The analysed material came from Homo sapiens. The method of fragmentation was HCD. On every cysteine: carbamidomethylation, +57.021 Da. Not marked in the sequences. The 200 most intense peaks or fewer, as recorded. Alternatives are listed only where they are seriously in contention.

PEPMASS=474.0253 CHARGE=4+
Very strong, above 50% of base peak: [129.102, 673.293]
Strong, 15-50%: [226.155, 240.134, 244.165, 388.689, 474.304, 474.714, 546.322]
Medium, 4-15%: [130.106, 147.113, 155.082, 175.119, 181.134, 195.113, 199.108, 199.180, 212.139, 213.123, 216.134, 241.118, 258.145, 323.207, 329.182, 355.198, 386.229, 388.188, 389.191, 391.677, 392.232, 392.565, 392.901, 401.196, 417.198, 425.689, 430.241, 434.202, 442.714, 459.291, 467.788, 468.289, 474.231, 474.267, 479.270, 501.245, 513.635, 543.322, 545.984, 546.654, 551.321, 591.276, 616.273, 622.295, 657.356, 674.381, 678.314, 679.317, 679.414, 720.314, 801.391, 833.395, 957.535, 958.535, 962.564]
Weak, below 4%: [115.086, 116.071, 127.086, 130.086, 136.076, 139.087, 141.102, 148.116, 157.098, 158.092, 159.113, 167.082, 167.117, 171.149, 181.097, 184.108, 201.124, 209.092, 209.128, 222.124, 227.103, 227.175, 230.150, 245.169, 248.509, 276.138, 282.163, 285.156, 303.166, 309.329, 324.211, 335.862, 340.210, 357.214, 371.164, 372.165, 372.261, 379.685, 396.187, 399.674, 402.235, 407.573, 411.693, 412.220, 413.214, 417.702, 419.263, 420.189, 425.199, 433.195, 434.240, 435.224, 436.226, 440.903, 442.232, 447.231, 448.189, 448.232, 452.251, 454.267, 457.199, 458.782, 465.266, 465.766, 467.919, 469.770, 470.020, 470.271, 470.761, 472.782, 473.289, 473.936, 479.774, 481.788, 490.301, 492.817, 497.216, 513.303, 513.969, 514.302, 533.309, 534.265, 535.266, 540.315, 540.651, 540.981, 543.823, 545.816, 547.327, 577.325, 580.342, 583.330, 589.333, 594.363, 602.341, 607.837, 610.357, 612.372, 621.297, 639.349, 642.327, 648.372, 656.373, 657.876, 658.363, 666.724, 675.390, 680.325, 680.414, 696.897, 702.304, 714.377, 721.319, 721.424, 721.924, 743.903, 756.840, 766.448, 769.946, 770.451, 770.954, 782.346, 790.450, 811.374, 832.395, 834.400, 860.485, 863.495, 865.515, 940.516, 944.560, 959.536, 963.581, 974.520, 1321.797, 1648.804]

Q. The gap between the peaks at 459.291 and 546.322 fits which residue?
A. A difference of 87.031 is observed; it matches serine (S), residue mass 87.032.

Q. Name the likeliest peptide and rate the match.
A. KEPPKVEKPSVQSSKPK
How sure: 0.99

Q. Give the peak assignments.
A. 129.102 [y1-H2O] | 130.086 [y1-NH3] | 130.106 [y1-H2O 13C] | 147.113 [y1] | 148.116 [y1 13C] | 226.155 [y2-H2O] | 230.150 [y4++] | 240.134 [b2-H2O] | 241.118 [b2-NH3] | 244.165 [y2] | 245.169 [y2 13C] | 258.145 [b2] | 282.163 [b5-NH3++] | 285.156 [internal SSK-H2O] | 303.166 [internal SSK] | 323.207 [internal PPK] | 324.211 [internal PPK 13C] | 329.182 [y6-NH3++] | 340.210 [b6++] | 355.198 [b3] | 357.214 [internal KVE] | 372.261 [y3] | 412.220 [internal PSVQ] | 434.240 [b4-H2O] | 435.224 [b4-NH3] | 442.232 [internal EKPS] | 452.251 [b4] | 454.267 [internal PKVE] | 459.291 [y4] | 469.770 [precursor-NH3++++] | 470.020 [precursor-NH3++++ 13C] | 470.271 [y9-H2O++] | 470.761 [y9-NH3++] | 479.270 [y9++] | 479.774 [y9++ 13C] | 513.635 [y14+++] | 513.969 [y14+++ 13C] | 514.302 [y14+++ 13C2] | 543.322 [y10++] | 543.823 [y10++ 13C] | 545.984 [y15+++] | 546.322 [y5] | 547.327 [y5 13C] | 551.321 [internal PPKVE] | 580.342 [b5] | 607.837 [y11++] | 610.357 [b11++] | 648.372 [y12-H2O++] | 656.373 [y6-H2O] | 657.356 [y6-NH3] | 658.363 [y6-NH3 13C] | 674.381 [y6] | 675.390 [y6 13C] | 679.414 [b6] | 680.414 [b6 13C] | 721.424 [y13++] | 721.924 [y13++ 13C] | 769.946 [y14++] | 770.451 [y14++ 13C] | 770.954 [y14++ 13C2] | 790.450 [b7-H2O] | 860.485 [y8] | 940.516 [y9-NH3] | 957.535 [y9] | 958.535 [y9 13C] | 959.536 [y9 13C2]

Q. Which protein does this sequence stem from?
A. Microtubule-associated protein 6 (MAP6, Q96JE9), residues 369 to 385.